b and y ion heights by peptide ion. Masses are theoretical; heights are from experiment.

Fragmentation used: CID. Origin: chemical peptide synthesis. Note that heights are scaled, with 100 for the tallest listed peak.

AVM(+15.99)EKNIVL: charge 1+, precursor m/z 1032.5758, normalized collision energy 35
```
901.481 100 [b8]
862.470 4 [y7]
802.413 65 [b7]
715.435 3 [y6]
689.329 12 [b6]
586.392 3 [y5]
575.286 9 [b5]
458.297 1 [y4]
447.191 7 [b4]
318.148 1 [b3]
```

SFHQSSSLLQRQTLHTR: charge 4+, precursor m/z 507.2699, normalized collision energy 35
```
1039.576 1 [y8]
987.489 1 [b9]
926.477 1 [b16++]
911.517 1 [y7]
896.482 1 [y15++]
874.405 6 [b8]
827.953 6 [y14++]
807.423 7 [b14++]
763.924 8 [y13++]
761.321 10 [b7]
755.416 7 [y6]
750.881 18 [b13++]
720.408 9 [y12++]
700.357 17 [b12++]
676.891 31 [y11++]
674.289 14 [b6]
636.328 8 [b11++]
633.375 29 [y10++]
627.357 19 [y5]
597.991 92 [y15+++]
587.257 13 [b5]
584.304 9 [b15+++]
576.833 100 [y9++]
558.278 8 [b10++]
552.304 29 [y14+++]
538.618 9 [b14+++]
526.310 10 [y4]
520.291 59 [y8++]
509.618 1 [y13+++]
500.923 70 [b13+++]
494.248 67 [b9++]
480.607 39 [y12+++]
467.241 12 [b12+++]
456.262 20 [y7++]
451.597 16 [y11+++]
437.706 12 [b8++]
424.555 7 [b11+++]
422.586 19 [y10+++]
413.226 37 [y3]
384.891 14 [y9+++]
381.164 5 [b7++]
378.212 6 [y6++]
372.167 16 [b3]
347.197 4 [y8+++]
337.648 3 [b6++]
314.182 6 [y5++]
304.510 3 [y7+++]
294.132 3 [b5++]
276.167 10 [y2]
252.477 1 [y6+++]
235.108 7 [b2]
209.791 2 [y5+++]
207.116 20 [y3++]
176.108 1 [y4+++]
175.119 7 [y1]
```

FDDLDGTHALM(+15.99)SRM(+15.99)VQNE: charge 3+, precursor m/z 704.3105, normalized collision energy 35
```
1721.762 1 [b15]
1505.683 1 [y13]
1347.614 1 [y11]
1232.525 1 [b11]
1139.518 1 [y9]
1085.490 1 [b10]
1026.434 1 [y8]
982.435 31 [b17++]
982.428 31 [y17++]
972.406 1 [b9]
925.414 100 [b16++]
901.369 1 [b8]
879.399 3 [y7]
867.401 6 [y15++]
861.385 33 [b15++]
811.851 9 [b14++]
810.859 13 [y14++]
792.367 2 [y6]
764.310 2 [b7]
753.345 3 [y13++]
738.333 6 [b13++]
724.835 1 [y12++]
674.311 5 [y11++]
663.262 5 [b6]
660.282 10 [b12++]
636.266 3 [y5]
606.241 6 [b5]
570.263 3 [y9++]
543.249 2 [b10++]
513.721 1 [y8++]
491.214 3 [b4]
489.230 3 [y4]
451.188 1 [b8++]
440.203 1 [y7++]
390.162 3 [y3]
378.130 4 [b3]
263.103 4 [b2]
262.103 6 [y2]
```

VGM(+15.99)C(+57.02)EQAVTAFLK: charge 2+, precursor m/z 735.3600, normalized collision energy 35
```
1370.644 1 [y12]
1323.607 11 [b12]
1313.623 1 [y11]
1210.523 19 [b11]
1166.587 49 [y10]
1063.455 18 [b10]
1006.557 32 [y9]
992.418 9 [b9]
891.370 44 [b8]
877.514 40 [y8]
792.302 16 [b7]
749.456 41 [y7]
721.264 12 [b6]
685.826 25 [y12++]
678.419 42 [y6]
657.315 70 [y11++]
593.206 11 [b5]
583.797 5 [y10++]
579.350 100 [y5]
478.302 27 [y4]
464.163 5 [b4]
439.261 1 [y8++]
407.265 33 [y3]
375.231 1 [y7++]
339.713 1 [y6++]
304.133 11 [b3]
260.197 11 [y2]
```

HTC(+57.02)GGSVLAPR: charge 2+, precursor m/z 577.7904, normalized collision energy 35
```
1017.515 33 [y10]
980.462 2 [b10]
916.467 100 [y9]
883.409 13 [b9]
812.372 8 [b8]
756.436 33 [y8]
699.415 10 [y7]
699.288 10 [b7]
642.393 3 [y6]
600.219 2 [b6]
555.361 17 [y5]
513.187 4 [b5]
509.261 11 [y10++]
458.737 3 [y9++]
456.293 10 [y4]
456.166 10 [b4]
442.208 1 [b9++]
399.145 2 [b3]
378.722 1 [y8++]
350.211 1 [y7++]
350.148 1 [b7++]
343.209 10 [y3]
272.172 11 [y2]
257.097 1 [b5++]
239.114 33 [b2]
175.119 2 [y1]
```

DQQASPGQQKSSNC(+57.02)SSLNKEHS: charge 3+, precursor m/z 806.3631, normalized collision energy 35
```
1733.787 1 [y15]
1603.677 1 [b15]
1516.645 1 [b14]
1477.670 1 [y13]
1356.614 1 [b13]
1349.575 1 [y12]
1262.543 1 [y11]
1242.571 1 [b12]
1175.511 1 [y10]
1156.520 1 [b21++]
1155.539 1 [b11]
1151.527 1 [y21++]
1087.990 21 [b20++]
1068.507 1 [b10]
1061.468 3 [y9]
1023.469 48 [y19++]
987.950 58 [y18++]
959.421 1 [b18++]
944.434 100 [y17++]
940.412 1 [b9]
902.400 2 [b17++]
901.437 5 [y8]
895.908 6 [y16++]
867.397 1 [y15++]
845.858 1 [b16++]
814.405 2 [y7]
812.353 1 [b8]
758.826 2 [b14++]
739.339 4 [y13++]
727.373 5 [y6]
684.295 2 [b7]
678.811 1 [b13++]
675.291 2 [y12++]
631.775 2 [y11++]
627.273 1 [b6]
614.289 3 [y5]
588.259 1 [y10++]
578.273 1 [b11++]
534.757 1 [b10++]
531.238 2 [y9++]
530.221 5 [b5]
500.246 1 [y4]
451.222 1 [y8++]
443.188 6 [b4]
407.706 1 [y7++]
372.151 6 [y3]
364.190 1 [y6++]
244.093 3 [b2]
243.109 1 [y2]
```

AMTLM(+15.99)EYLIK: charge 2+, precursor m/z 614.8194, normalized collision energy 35
```
1157.594 1 [y9]
1082.526 35 [b9]
1026.554 76 [y8]
969.442 15 [b8]
925.506 27 [y7]
856.358 11 [b7]
812.422 50 [y6]
693.295 7 [b6]
665.387 18 [y5]
579.301 11 [y9++]
564.252 6 [b5]
536.344 17 [y4]
513.781 100 [y8++]
463.257 5 [y7++]
417.217 4 [b4]
406.715 1 [y6++]
373.281 15 [y3]
333.197 1 [y5++]
304.133 12 [b3]
260.197 11 [y2]
203.085 9 [b2]
```

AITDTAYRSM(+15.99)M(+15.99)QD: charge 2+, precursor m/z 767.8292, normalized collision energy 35
```
1350.530 4 [y11]
1273.555 25 [b11]
1249.482 11 [y10]
1134.455 13 [y9]
1126.520 34 [b10]
1033.408 29 [y8]
979.484 17 [b9]
962.371 65 [y7]
892.452 100 [b8]
799.307 65 [y6]
736.351 57 [b7]
732.311 12 [y12++]
701.310 80 [b12++]
675.769 68 [y11++]
643.206 61 [y5]
637.281 9 [b11++]
625.245 8 [y10++]
573.288 23 [b6]
567.731 3 [y9++]
556.174 16 [y4]
517.208 2 [y8++]
502.251 17 [b5]
490.246 1 [b9++]
409.139 20 [y3]
401.203 5 [b4]
400.157 1 [y6++]
286.176 4 [b3]
262.103 8 [y2]
```

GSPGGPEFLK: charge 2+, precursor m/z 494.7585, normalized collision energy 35
```
844.456 2 [y8]
842.404 1 [b9]
747.404 2 [y7]
729.320 1 [b8]
690.382 1 [y6]
633.361 1 [y5]
582.252 1 [b7]
536.308 1 [y4]
466.248 1 [y9++]
453.209 1 [b6]
422.732 100 [y8++]
407.265 1 [y3]
374.205 1 [y7++]
356.156 1 [b5]
299.135 1 [b4]
260.197 1 [y2]
242.114 1 [b3]
147.113 1 [y1]
145.061 1 [b2]
```

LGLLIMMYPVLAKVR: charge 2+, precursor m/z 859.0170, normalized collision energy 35
```
1542.915 14 [b14]
1443.847 2 [b13]
1433.837 1 [y12]
1320.753 22 [y11]
1315.752 2 [b12]
1244.714 4 [b11]
1207.669 100 [y10]
1131.630 2 [b10]
1076.629 72 [y9]
1032.562 2 [b9]
945.588 70 [y8]
935.509 12 [b8]
802.475 8 [y14++]
782.525 87 [y7]
773.964 11 [y13++]
772.446 9 [b7]
722.427 8 [b13++]
717.422 15 [y12++]
685.472 1 [y6]
660.880 15 [y11++]
641.405 17 [b6]
604.338 10 [y10++]
586.404 6 [y5]
510.365 16 [b5]
473.319 6 [y4]
473.298 6 [y8++]
402.282 4 [y3]
397.281 12 [b4]
284.197 7 [b3]
274.187 2 [y2]
```

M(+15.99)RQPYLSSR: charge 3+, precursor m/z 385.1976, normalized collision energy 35
```
850.442 1 [y7]
805.403 1 [b6]
722.383 1 [y6]
692.318 11 [b5]
625.330 3 [y5]
529.255 3 [b4]
503.775 4 [y8++]
490.237 2 [b8++]
462.267 100 [y4]
446.721 5 [b7++]
432.202 33 [b3]
425.725 1 [y7++]
403.205 38 [b6++]
361.695 18 [y6++]
349.183 69 [y3]
346.663 76 [b5++]
313.169 2 [y5++]
304.144 1 [b2]
265.131 11 [b4++]
262.151 5 [y2]
231.637 8 [y4++]
216.605 3 [b3++]
175.119 3 [y1]
175.095 3 [y3++]
```